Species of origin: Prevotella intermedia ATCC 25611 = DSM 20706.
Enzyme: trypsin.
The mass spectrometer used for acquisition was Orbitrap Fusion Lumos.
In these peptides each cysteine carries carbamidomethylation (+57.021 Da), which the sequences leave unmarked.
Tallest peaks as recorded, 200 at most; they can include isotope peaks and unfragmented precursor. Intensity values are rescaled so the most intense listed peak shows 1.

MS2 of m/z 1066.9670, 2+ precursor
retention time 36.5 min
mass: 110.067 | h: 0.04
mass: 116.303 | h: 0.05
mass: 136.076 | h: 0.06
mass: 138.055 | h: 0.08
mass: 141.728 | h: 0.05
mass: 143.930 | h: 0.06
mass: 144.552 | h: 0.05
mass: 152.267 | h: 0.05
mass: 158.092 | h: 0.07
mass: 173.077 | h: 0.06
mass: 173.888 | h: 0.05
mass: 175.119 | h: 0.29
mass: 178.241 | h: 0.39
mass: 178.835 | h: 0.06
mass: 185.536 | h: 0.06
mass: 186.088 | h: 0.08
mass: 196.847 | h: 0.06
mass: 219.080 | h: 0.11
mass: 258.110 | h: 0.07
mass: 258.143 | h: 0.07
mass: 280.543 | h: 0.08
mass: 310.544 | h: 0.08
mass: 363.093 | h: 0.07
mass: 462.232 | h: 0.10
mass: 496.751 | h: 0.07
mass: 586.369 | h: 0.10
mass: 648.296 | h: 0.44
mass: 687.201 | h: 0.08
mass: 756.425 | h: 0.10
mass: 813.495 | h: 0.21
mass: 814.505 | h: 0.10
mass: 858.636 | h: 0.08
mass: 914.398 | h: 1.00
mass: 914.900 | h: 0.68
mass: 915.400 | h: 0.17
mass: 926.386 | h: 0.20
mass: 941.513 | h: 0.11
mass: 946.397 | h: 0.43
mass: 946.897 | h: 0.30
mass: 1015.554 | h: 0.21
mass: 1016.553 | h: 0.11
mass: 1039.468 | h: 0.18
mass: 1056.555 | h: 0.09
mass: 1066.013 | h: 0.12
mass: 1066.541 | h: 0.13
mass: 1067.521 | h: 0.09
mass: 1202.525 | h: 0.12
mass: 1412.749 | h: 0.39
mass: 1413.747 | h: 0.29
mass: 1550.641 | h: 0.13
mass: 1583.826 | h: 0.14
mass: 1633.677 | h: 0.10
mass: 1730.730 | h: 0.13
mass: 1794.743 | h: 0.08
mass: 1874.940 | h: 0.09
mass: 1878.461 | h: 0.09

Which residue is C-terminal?
R = arginine.

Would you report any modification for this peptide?
Yes: oxidation on M6.

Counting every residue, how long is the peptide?
Length: 19 residues.

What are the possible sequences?
AGLPPM(+15.99)CSTYIYDGETGER
Confidence: very strong
Not ruled out: none found

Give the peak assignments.
136.076: imm Y; 158.092: y1-NH3; 175.119: y1; 462.232: y4; 648.296: y6; 914.398: y16-CH4SO++; 914.900: y16-CH4SO++ isotope; 915.400: y16-CH4SO++ 2nd isotope; 926.386: y8; 946.397: y16++; 946.897: y16++ isotope; 1039.468: y9; 1202.525: y10; 1550.641: y13; 1633.677: y14-CH4SO; 1730.730: y15-CH4SO; 1794.743: y15
Further peaks fit a co-eluting peptide: AM(+15.99)AEEGNPNSVSDAGVGVLAAR/2 at m/z 1066.01, with 219.080: b2; 586.369: y6; 813.495: y9; 1015.554: y11; 1412.749: y15